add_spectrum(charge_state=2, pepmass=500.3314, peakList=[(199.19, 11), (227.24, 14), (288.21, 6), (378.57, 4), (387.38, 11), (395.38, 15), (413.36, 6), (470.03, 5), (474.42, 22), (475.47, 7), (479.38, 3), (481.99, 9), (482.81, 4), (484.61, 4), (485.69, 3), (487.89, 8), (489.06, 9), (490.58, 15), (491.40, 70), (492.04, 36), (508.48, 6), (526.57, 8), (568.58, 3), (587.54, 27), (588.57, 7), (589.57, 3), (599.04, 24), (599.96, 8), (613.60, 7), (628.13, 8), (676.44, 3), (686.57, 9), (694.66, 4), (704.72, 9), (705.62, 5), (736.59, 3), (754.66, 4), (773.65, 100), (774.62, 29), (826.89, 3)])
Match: LLSVLSVIR
Confidence in the match: 0.99
Molecular formula: C46H86N12O12
Error: -0.6 ppm
Explained intensity: 67%
Bonds covered: 6 of 8
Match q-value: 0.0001
Measured neutral mass: 998.648 Da
Residues the ladder does not order: I8-R9
Assignments: 199.19 a2, 227.24 b2, 288.21 y2, 387.38 y3, 395.38 b4-H2O, 413.36 b4, 474.42 y4, 475.47 y4 isotope, 491.40 parent-H2O++, 508.48 b5-H2O, 526.57 b5, 587.54 y5, 588.57 y5 isotope, 613.60 b6, 686.57 y6, 694.66 b7-H2O, 773.65 y7, 774.62 y7 isotope

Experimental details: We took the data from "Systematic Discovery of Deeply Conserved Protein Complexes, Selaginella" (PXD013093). The sample originates from Selaginella moellendorffii. Conditions of this sample: run type: fraction series; material: green tissue; extract: native protein extract, size exclusion chromatography; fraction: SEC fraction 20. The proteins were cleaved with trypsin. Which instrument? Orbitrap Fusion Lumos. Fragment tolerance: 0.5 m/z.